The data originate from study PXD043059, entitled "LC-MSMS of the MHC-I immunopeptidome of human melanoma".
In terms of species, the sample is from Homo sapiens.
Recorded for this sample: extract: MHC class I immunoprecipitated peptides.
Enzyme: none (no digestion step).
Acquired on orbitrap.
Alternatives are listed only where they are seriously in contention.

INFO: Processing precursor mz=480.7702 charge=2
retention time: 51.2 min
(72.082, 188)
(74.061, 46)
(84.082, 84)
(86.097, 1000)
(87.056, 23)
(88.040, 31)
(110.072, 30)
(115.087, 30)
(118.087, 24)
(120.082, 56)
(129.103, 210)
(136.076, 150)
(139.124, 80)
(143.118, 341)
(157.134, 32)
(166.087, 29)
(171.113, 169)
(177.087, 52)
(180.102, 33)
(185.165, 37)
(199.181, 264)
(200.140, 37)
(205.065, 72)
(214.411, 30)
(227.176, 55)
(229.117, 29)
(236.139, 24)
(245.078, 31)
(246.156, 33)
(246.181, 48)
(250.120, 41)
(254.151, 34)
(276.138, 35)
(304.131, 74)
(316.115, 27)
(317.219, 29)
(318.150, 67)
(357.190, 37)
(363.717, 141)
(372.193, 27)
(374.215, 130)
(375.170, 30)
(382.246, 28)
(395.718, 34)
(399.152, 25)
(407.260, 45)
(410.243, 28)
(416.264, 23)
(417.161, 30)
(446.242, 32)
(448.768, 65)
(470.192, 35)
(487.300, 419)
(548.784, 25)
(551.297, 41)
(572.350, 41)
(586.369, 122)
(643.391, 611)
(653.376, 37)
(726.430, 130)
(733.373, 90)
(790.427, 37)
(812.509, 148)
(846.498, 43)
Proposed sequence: GLM[Oxidation]GVIQRA
Probability: 0.99
PTMs: oxidation on M3
Mass error: +3.8 ppm
Explained intensity: 62%
Protein's organism: Homo sapiens
Measured neutral mass: 959.526 Da
Residues whose order the peaks leave open: G1-L2, R8-A9
Marked peaks: 86.097 is immonium L/I | 643.391 is y6 | 487.300 is y4 | 143.118 is a2 | 72.082 is immonium V | 171.113 is b2 | 363.717 is y7-CH4SO^2 | 374.215 is y3 | 726.430 is y7-CH4SO | 586.369 is y5 | 304.131 is int. M[Oxidation]GV | 205.065 is int. M[Oxidation]G | 318.150 is b3 | 448.768 is precursor-CH4SO^2 | 357.190 is y3-NH3 | 790.427 is y7 | 254.151 is b3-CH4SO | 395.718 is y7^2 | 246.156 is y2 | 375.170 is b4 | 410.243 is b5-CH4SO